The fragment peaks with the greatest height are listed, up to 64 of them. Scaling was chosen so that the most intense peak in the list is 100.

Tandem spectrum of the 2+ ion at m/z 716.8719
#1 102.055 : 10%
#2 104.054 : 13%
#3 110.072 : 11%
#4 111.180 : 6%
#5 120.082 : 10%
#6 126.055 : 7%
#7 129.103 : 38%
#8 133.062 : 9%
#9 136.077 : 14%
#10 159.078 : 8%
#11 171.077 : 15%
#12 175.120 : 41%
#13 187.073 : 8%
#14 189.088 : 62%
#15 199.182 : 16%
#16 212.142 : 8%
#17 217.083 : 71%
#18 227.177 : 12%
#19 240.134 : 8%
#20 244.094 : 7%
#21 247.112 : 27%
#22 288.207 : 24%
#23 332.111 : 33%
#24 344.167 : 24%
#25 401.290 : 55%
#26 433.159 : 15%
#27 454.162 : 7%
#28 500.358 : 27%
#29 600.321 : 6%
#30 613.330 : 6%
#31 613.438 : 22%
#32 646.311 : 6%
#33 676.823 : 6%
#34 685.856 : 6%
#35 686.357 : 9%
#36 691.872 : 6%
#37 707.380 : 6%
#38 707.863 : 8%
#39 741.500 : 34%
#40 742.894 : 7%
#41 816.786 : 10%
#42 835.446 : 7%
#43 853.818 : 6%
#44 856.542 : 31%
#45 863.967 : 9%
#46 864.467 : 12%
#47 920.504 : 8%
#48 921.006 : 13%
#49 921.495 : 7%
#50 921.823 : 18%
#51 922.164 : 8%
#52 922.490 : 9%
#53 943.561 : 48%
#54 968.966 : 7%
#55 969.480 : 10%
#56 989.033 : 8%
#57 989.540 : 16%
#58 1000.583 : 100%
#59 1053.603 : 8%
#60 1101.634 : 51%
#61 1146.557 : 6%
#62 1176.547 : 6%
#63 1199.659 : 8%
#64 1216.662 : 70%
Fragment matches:
175.12  y1+
288.21  y2+
401.29  y3+
500.36  y4+
613.44  y5+
741.50  y6+
943.56  y8+
1000.58  y9+
1101.63  y10+
1216.66  y11+
217.08  b2+
332.11  b3+
433.16  b4+
600.32  y11-NH3++
189.09  a2+
707.86  precursor-H2O++
159.08  int. TG
199.18  int. LI-CO
227.18  int. LI
244.09  int. DQ
102.06  Imm-E
Potential peptides:
1. SEDTGSDQLVLIR - confident
Mods: none
Molecular formula: C59H101N17O24
Calculated mass: 1431.7205 Da
Explained intensity: 61%
Cleavages seen: 10 of 12
Protein: Stage III sporulation protein AG (SAMN02745219_01754, A0A1M6GJA3)
Protein positions: 139-151
Order not fixed by the main ion series: S1-E2, S6-D7

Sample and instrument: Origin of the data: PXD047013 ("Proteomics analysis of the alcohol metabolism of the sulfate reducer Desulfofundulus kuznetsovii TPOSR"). Sample: Desulfofundulus sp. TPOSR. Sample details: strain: TPOSR (DSM 110707); genome: GCF_011393055.1; material: cells; treatment: methanol (20 mM) as electron donor; time: mid-exponential phase. The peptides result from digestion with trypsin. Peptides were fragmented with HCD and the spectra were recorded on Orbitrap Exploris 480.